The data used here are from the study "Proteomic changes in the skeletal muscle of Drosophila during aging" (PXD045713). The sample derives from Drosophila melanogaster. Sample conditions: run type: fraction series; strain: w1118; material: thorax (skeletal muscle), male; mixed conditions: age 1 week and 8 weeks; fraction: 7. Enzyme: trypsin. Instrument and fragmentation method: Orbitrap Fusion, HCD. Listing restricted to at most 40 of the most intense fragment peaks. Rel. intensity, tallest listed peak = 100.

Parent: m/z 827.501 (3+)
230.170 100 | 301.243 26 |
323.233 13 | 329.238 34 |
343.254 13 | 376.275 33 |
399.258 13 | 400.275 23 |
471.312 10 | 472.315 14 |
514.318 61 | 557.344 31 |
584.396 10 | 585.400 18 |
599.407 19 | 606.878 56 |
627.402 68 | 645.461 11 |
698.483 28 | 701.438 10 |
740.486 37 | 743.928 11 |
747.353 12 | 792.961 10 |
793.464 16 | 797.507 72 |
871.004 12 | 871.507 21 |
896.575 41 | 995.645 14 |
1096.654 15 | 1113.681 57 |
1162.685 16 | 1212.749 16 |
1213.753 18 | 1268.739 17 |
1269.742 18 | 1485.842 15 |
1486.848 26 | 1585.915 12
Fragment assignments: y1 +K(tmt) 376.275 | y3 +IR 645.461 | y3^2 323.233 | y7 1113.681 | y7^2 557.344 | y8 +V 1212.749 | y8^2 606.878 | y11 +GTD 1485.842 | y12^2 +V 792.961 | y14^2 +GV 871.004 | b1 +(tmt)-V 329.238 | b2 +A 400.275 | b3 +N 514.318 | b4 +L 627.402 | b5 +L 740.486 | b6 +G 797.507 | b7 +V 896.575 | b8 +V 995.645 | b11 +GTD 1268.739 | y7-NH3 1096.654 | a1 301.243 | a4 599.407 | intact tag 230.170 | y12^2 M+1 793.464 | y14^2 M+1 871.507 | y8 M+1 1213.753 | b11 M+1 1269.742 | y11 M+1 1486.848
Possible peptides:
- (tmt)-VANLLGVVGTDVPIEEIRK(tmt) (prob. 99%)
Elemental formula: C106[13C]8H196N26[15N]2O32
Theoretical neutral mass: 2479.4780 Da
Matched intensity: 84%
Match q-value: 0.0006
Precursor neutral mass: 2479.481 Da